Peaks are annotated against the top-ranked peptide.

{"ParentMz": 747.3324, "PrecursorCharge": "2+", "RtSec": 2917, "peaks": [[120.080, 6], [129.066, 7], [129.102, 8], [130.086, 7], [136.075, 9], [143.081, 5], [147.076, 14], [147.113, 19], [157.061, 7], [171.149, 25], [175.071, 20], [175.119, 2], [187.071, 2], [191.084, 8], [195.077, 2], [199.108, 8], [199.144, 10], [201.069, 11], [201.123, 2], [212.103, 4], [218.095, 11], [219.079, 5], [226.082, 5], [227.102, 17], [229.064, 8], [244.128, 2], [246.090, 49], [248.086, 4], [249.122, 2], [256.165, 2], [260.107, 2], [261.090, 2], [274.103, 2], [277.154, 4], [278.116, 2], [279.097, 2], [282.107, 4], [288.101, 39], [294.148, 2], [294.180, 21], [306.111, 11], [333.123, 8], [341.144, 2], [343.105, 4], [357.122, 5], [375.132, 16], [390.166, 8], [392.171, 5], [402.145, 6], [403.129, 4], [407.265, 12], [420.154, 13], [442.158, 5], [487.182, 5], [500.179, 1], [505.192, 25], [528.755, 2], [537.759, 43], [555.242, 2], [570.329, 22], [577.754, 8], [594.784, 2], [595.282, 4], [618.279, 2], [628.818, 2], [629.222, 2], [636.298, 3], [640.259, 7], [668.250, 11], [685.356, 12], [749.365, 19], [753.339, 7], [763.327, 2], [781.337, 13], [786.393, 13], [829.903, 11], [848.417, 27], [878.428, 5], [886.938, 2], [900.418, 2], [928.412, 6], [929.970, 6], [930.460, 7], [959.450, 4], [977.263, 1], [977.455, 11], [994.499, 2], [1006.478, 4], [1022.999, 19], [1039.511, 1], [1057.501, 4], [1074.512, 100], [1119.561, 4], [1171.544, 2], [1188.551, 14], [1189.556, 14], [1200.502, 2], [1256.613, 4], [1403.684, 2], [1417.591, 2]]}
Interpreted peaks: 147.113 y1, 294.180 y2, 407.265 y3, 570.329 y4, 685.356 y5, 848.417 y6, 977.455 y7, 1074.512 y8, 537.759 y8^2, 1188.551 y9, 594.784 y9^2, 175.071 b2, 306.111 b3, 420.154 b4, 129.102 y1-18, 130.086 y1-17, 277.154 y2-17, 959.450 y7-18, 528.755 y8-18^2, 157.061 b2-18, 288.101 b3-18, 402.145 b4-18, 403.129 b4-17, 500.179 b5-17, 629.222 b6-17, 147.076 a2, 278.116 a3, 191.084 int SM-28, 199.108 int PE-28, 201.069 int SM-18, 212.103 int NP, 218.095 int MN-28, 219.079 int SM, 227.102 int PE, 246.090 int MN, 279.097 int YD, 333.123 int SMN, 341.144 int NPE, 390.166 int PEY, 442.158 int YDY, 505.192 int PEYD, 555.242 int YDYL, 668.250 int PEYDY, 781.337 int PEYDYL, 120.080 imm F, 136.075 imm Y, 1189.556 y9 iso1
Interpretation: SSMNPEYDYLFK
Conf.: 99%
Modifications: none | Formula: C68H96N14O22S | Theoretical neutral mass: 1492.6544 Da | Protein match: Ras-related protein Rab-1A (RAB1A, P62820) | Residues: 2-13 | Precursor neutral mass: 1492.650 Da

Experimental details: Sample source (organism): Homo sapiens. The peptides come from proteins digested with trypsin. Fragmentation method: HCD.